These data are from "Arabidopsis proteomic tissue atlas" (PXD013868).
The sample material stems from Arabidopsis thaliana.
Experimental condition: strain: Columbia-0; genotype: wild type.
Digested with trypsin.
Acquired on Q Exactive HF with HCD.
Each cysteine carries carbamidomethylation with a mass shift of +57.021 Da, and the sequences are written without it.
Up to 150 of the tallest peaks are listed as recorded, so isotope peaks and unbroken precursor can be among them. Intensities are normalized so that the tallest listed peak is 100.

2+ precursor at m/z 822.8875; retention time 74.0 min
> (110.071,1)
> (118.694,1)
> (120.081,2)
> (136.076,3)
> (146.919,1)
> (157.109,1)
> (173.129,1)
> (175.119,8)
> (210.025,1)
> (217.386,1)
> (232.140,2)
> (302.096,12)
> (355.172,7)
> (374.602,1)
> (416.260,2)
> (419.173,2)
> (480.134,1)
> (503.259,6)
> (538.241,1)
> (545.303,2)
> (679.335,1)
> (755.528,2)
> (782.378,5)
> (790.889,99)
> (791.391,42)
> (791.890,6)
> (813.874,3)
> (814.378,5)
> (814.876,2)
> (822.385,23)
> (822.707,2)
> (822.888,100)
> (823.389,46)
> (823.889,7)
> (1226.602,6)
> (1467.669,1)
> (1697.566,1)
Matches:
* RM(ox)DFIYEEELQR (fairly high, 90%)
Mods: oxidation on M2; Precursor error: -0.6 ppm; Bond coverage: 5 of 11
Annotation:
822.888 → precursor²⁺
790.889 → precursor-CH4SO²⁺
823.389 → precursor²⁺ M+1
791.391 → precursor-CH4SO²⁺ M+1
175.119 → y1
355.172 → b3-CH4SO
823.889 → precursor²⁺ M+2
1226.602 → y9
791.890 → precursor-CH4SO²⁺ M+2
814.378 → precursor-NH3²⁺
136.076 → Imm-Y
813.874 → precursor-H2O²⁺
814.876 → precursor-NH3²⁺ M+1
545.303 → y4
419.173 → b3
416.260 → y3
120.081 → Imm-F
679.335 → b5
157.109 → y1-H2O